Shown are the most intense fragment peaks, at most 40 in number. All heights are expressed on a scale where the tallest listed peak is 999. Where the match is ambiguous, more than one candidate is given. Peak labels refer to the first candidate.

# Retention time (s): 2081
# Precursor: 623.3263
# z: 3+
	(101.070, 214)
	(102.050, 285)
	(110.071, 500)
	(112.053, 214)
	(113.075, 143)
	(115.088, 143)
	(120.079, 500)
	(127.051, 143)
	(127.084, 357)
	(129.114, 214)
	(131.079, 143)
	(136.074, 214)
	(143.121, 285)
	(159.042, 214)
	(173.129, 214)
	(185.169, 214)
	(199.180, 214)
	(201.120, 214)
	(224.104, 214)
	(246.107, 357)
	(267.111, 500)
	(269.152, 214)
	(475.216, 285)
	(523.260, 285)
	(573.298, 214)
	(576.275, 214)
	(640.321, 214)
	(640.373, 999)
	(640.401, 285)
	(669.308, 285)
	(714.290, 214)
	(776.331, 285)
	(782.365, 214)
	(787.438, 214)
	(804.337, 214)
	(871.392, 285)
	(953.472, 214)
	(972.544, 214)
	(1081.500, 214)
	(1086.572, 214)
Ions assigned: y6 640.373; y7 787.438; y9 972.544; y10 1086.572; b2 267.111; b6 669.308; b10 1081.500; b15-NH3++ 782.365; immonium Q 101.070; immonium H 110.071; immonium F 120.079; immonium R 129.114
Potential peptides:
1. EHVVM[Oxidation]GINGQFPGPTIR - 0.90
Molecular formula: C82H130N24O24S
Mass error: +8.6 ppm
Explained intensity: 40%
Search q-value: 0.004

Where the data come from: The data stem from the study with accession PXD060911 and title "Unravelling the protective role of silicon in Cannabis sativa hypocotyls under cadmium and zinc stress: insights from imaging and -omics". The sample analysed here came from Cannabis sativa. About 50 mg hypocotyl lysed (PreOmics iST), homogenized, sequentially extracted into 3 cell wall protein fractions, Bradford quantified, 50 µg digested (iST); nanoLC (Eksigent NanoLC-425) coupled to TripleTOF 6600+. Sample details: material: hypocotyl; treatment: control. The sample was digested using trypsin. The instrument in this experiment was TripleTOF 6600; ions were fragmented by CID.